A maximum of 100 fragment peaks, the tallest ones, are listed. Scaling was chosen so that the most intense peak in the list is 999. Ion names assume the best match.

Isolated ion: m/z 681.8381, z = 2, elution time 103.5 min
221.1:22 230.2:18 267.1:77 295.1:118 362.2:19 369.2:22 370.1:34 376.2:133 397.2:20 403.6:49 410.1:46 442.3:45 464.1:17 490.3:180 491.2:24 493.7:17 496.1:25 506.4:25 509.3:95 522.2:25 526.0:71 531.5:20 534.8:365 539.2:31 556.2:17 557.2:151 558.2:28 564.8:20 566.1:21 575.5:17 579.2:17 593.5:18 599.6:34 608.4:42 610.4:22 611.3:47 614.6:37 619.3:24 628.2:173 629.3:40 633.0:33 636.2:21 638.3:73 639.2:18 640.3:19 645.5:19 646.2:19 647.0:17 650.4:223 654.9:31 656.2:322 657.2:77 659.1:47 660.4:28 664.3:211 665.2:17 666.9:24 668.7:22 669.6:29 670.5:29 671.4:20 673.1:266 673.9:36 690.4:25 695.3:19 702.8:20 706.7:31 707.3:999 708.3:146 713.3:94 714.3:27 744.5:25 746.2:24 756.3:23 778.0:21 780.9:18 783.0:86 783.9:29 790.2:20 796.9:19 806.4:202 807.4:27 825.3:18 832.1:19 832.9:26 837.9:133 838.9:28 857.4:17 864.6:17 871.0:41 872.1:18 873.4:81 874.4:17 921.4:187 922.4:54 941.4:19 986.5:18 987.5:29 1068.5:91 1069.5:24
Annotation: y4 at 707.3; y7++ at 534.8; b5 at 656.2; prec-H2O++ at 673.1; y3 at 650.4; y5 at 806.4; y6 at 921.4; y2 at 490.3; b4 at 557.2; y4 M+1 at 708.3; y1 at 376.2; b2 at 295.1; b6 at 713.3; y7 at 1068.5; b7 at 873.4; b5 M+1 at 657.2; a2 at 267.1; b5-H2O at 638.3; y6 M+1 at 922.4; y5++ at 403.6; b3 at 442.3; b4-H2O at 539.2; b8 at 987.5; b4 M+1 at 558.2; b6 M+1 at 714.3; y5 M+1 at 807.4; y4-NH3 at 690.4; y2 M+1 at 491.2; y7 M+1 at 1069.5; b5-H2O M+1 at 639.2; b7 M+1 at 874.4
ID: FFFDVGC[Carbamidomethyl]NK[TMT6plex]
Confidence: 0.99
Not ruled out: none in contention
Mods: carbamidomethylation on C7 and a TMT 6/10/11-plex tag on K9 | Formula: C61[13C]4H92N13[15N]O16S | Calculated monoisotopic mass: 1361.6641 Da | Matched intensity: 64% | Backbone bonds with an ion: 7 of 8 | Source protein: Transcriptional regulator protein Pur-beta (PURB, Q96QR8) | Location: 232-240 | Neutral mass: 1361.662 Da | Order taken from the database: none

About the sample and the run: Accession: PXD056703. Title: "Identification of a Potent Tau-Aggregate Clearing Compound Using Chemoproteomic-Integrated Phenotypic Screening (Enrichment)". The origin of the sample is Homo sapiens. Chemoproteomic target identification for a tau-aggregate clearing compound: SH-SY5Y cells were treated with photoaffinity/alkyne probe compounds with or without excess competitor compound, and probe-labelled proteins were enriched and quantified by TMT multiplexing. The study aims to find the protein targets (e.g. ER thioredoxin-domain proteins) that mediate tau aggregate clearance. The sample: strain: SH-SY5Y; material: cell lysate; extract: streptavidin enrichment of probe-labelled proteins. The sample was digested using trypsin. Run on Orbitrap Fusion Lumos, fragmented with CID. Fragment masses are of low resolution, good to about 0.5 m/z.